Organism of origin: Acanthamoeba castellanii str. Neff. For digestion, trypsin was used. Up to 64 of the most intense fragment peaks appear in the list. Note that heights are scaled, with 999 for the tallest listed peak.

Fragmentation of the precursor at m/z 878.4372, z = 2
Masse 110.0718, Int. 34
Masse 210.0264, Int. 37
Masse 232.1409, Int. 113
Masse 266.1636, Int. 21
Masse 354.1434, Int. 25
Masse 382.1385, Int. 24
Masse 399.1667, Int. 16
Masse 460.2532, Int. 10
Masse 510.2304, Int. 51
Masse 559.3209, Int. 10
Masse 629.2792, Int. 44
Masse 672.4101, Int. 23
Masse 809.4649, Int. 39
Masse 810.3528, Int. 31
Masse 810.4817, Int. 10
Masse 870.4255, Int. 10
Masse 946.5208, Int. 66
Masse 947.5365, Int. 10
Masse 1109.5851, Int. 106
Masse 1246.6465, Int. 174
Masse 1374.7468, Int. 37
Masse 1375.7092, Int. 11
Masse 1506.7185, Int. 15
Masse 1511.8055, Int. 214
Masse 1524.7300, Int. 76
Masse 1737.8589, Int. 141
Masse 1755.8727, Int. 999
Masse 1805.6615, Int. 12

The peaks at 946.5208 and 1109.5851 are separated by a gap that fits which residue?
Between the peaks lies a gap of 163.0643, matching tyrosine (Y), for which the residue mass is 163.0633.

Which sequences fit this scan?
(ac)-SDHKHYHHLVIDGR - almost certain

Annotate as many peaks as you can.
immonium H = 110.0718 | y2 = 232.1409 | HK internal = 266.1636 | a3 = 354.1434 | b3 = 382.1385 | y4 = 460.2532 | b4 = 510.2304 | y5 = 559.3209 | b5-H2O = 629.2792 | y6 = 672.4101 | y7 = 809.4649 | b6 = 810.3528 | y8 = 946.5208 | y9 = 1109.5851 | y10 = 1246.6465 | y11 = 1374.7468 | b12-H2O = 1506.7185 | y12 = 1511.8055 | b12 = 1524.7300 | precursor = 1755.8727

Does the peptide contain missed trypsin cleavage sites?
Missed cleavages: 1; C-terminal to K4.